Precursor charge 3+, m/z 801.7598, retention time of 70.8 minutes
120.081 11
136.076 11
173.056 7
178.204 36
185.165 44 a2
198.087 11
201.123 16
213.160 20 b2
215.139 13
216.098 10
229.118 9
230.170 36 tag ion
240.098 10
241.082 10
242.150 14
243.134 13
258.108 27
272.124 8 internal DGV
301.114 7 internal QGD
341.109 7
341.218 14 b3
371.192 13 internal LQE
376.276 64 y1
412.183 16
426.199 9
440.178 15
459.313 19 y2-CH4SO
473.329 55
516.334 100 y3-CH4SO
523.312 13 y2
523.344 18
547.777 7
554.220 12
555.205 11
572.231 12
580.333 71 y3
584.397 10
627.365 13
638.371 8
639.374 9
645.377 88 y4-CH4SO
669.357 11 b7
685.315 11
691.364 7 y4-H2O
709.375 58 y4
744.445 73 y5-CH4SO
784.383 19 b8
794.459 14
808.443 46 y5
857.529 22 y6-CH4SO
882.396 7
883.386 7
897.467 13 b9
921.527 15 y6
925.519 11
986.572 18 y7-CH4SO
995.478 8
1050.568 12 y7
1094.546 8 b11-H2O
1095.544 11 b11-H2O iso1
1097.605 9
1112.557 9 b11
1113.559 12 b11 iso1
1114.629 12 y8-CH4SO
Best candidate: VIQGDGVDINTLQEIVEGM[Oxidation]K[TMT6plex] - very high
Chemical formula: C100[13C]4H176N25[15N]O36S | Monoisotopic mass: 2402.2566 Da | Error: +0.4 ppm | Explained intensity: 64% | Precursor neutral mass: 2402.258 Da | Residues whose order the peaks leave open: V1-I2, G4-V7, N10-T11, L12-Q13

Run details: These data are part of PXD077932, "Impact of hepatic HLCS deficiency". Biological source: Mus musculus. Recorded for this sample: run type: fraction series; material: liver; genotype: Hlcs floxed; time: 24 h fasted; tmt mix: eGFP-injected control and iCre-injected Hlcs liver knockout; fraction: 15. Proteins were cut into peptides with trypsin. Instrument used: Orbitrap Fusion Lumos. Fragmentation used: HCD.